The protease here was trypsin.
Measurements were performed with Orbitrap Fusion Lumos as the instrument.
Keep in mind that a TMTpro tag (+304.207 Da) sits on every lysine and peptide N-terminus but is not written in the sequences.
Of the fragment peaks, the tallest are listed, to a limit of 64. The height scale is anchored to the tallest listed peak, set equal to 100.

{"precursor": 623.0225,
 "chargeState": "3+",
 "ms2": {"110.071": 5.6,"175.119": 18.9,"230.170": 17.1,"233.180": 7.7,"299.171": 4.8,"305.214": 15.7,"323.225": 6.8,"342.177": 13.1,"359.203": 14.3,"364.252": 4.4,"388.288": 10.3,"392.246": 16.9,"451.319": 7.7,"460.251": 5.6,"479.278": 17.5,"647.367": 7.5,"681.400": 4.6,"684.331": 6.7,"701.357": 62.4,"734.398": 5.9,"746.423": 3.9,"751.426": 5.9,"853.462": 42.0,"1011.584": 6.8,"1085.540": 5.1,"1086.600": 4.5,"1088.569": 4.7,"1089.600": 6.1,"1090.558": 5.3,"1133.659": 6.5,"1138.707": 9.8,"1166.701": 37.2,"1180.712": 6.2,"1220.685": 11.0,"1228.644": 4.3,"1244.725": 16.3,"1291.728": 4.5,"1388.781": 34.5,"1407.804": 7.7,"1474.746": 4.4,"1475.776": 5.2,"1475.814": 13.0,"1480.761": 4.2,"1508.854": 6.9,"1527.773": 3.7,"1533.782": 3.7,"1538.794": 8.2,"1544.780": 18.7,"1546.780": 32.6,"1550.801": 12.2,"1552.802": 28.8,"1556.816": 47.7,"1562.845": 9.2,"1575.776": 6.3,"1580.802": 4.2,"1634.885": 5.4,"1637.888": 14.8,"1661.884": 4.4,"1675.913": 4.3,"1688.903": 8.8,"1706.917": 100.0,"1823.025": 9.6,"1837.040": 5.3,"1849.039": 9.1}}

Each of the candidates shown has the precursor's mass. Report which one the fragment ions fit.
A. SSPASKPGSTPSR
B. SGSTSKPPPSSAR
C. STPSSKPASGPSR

SSPASKPGSTPSR, listed as A.

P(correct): 99%
Fragment assignments: 175.119 y(1) | 305.214 cleaved tag | 342.177 y(3)-NH3 | 359.203 y(3) | 364.252 a(1) | 392.246 b(1) | 460.251 y(4) | 479.278 b(2) | 647.367 b(4) | 684.331 y(7)-NH3 | 701.357 y(7) | 734.398 b(5) | 746.423 b(10)-NH3 2+ | 1133.659 y(8) | 1138.707 a(6) | 1166.701 b(6) | 1220.685 y(9) | 1291.728 y(10) | 1388.781 y(11) | 1407.804 b(9) | 1475.814 y(12) | 1508.854 b(10) | 1675.913 b(12)-NH3